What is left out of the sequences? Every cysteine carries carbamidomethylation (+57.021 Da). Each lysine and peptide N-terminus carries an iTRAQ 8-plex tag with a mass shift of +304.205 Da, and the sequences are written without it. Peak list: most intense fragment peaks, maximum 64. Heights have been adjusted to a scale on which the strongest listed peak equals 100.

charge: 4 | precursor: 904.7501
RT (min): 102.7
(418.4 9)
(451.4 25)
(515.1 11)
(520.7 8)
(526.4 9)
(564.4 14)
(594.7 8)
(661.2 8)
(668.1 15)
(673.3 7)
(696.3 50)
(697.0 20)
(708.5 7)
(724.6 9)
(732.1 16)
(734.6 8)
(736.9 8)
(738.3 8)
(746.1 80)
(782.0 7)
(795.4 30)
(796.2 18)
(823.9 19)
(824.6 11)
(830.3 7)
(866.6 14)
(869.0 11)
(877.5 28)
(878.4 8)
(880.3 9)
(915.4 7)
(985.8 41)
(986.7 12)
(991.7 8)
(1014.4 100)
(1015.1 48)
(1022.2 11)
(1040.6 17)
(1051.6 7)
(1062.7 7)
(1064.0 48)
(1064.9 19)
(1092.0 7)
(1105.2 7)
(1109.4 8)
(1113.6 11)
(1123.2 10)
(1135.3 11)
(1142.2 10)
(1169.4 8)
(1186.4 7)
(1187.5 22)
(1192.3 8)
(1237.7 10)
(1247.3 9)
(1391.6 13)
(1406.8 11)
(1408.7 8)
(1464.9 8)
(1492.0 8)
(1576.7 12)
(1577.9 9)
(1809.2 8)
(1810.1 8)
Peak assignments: 451.4 (y1) | 564.4 (y2) | 734.6 (y4) | 991.7 (y6) | 1062.7 (y7) | 985.8 (y16²⁺) | 1014.4 (y17²⁺) | 1064.0 (y18²⁺) | 1113.6 (y19²⁺) | 877.5 (b5) | 1040.6 (b6) | 1187.5 (b7) | 668.1 (b8²⁺) | 1391.6 (b9) | 696.3 (b9²⁺) | 746.1 (b10²⁺) | 795.4 (b11²⁺) | 823.9 (b12²⁺) | 878.4 (b5 13C)
Plausible peptides:
- TQDVEYM[Oxidation]FGVVGIPVTEIALAAQELGIK (90%)
Modifications: oxidation on M7 | Chemical formula: C150[13C]14H267N37[15N]2O49S | Mass error: -0.5 ppm | Bond coverage: 13 of 27 | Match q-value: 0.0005 | Protein: 2-hydroxyacyl-CoA lyase 1 (Hacl1, Q8CHM7) | Residues: 29-56 | Measured neutral mass: 3614.971 Da

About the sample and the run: Sample from Rattus rattus. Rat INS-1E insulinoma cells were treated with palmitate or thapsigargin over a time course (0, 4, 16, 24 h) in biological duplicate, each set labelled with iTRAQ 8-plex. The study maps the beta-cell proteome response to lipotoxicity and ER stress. The sample: material: INS-1E insulinoma cells; strain: INS-1E. enzyme=trypsin. MS/MS on LTQ Orbitrap Velos, fragmentation by CID. The fragment scans are low resolution (about ±0.5 m/z).